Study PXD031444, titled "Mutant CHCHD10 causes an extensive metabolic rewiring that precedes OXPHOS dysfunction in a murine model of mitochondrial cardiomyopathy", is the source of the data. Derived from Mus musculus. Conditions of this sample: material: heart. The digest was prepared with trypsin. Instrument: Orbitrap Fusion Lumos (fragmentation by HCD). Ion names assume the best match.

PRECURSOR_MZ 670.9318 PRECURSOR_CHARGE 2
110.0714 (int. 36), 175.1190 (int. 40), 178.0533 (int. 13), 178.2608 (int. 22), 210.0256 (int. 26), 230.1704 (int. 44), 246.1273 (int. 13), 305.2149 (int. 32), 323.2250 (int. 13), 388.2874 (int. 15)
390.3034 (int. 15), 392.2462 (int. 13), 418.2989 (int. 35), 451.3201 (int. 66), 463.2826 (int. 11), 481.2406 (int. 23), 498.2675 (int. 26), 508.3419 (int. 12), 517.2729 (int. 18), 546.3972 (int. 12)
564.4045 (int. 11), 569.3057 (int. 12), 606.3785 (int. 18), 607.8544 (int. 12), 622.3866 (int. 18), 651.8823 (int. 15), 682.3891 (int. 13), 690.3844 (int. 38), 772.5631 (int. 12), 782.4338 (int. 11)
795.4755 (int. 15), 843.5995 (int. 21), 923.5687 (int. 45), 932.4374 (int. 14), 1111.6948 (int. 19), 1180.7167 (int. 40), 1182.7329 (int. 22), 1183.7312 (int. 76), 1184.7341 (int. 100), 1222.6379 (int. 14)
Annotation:
- y1, 175.1190
- cleaved tag, 305.2149
- y4-17, 481.2406
- y4, 498.2675
- b2, 546.3972
- y5, 569.3057
- y6, 682.3891
- b4, 772.5631
- y7, 795.4755
- b5, 843.5995
Top candidate: IK[TMTpro]IIAPPER
Est. probability: 99%
PTMs: a TMTpro tag on K2
Formula: C56[13C]7H110N14[15N]2O15
Precursor mass error: -1.6 ppm
Bonds covered: 5 of 8
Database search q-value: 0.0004
Residues whose order the peaks leave open: I1-K2, P6-E8